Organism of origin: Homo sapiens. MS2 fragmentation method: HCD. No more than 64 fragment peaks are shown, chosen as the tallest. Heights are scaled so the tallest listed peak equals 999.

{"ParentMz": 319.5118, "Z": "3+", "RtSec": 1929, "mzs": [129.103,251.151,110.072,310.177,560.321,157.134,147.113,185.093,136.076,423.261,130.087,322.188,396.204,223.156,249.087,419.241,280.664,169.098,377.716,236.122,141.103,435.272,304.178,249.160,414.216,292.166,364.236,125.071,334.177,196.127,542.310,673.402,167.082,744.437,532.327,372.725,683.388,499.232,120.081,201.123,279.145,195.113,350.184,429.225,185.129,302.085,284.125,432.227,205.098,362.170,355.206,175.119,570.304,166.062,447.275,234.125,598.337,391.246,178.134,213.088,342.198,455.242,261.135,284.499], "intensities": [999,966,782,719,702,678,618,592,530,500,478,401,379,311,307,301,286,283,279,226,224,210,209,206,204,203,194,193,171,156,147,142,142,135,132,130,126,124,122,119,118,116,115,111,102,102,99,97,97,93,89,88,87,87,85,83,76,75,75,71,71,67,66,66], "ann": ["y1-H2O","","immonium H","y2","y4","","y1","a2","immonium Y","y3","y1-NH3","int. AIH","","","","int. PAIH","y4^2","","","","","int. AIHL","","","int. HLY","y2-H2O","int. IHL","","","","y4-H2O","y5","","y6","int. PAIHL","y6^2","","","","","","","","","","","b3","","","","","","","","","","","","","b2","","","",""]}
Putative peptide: DPAIHLYK
Reliability: almost certain
Mods: none | Monoisotopic mass: 955.5127 Da | Error: +0.9 ppm | Matched intensity: 54% | Source protein: KICSTOR complex protein kaptin (KPTN, Q9Y664) | Protein positions: 167-174 | Protein's organism: Homo sapiens | Observed mass: 955.514 Da | Residues the ladder does not order: D1-P2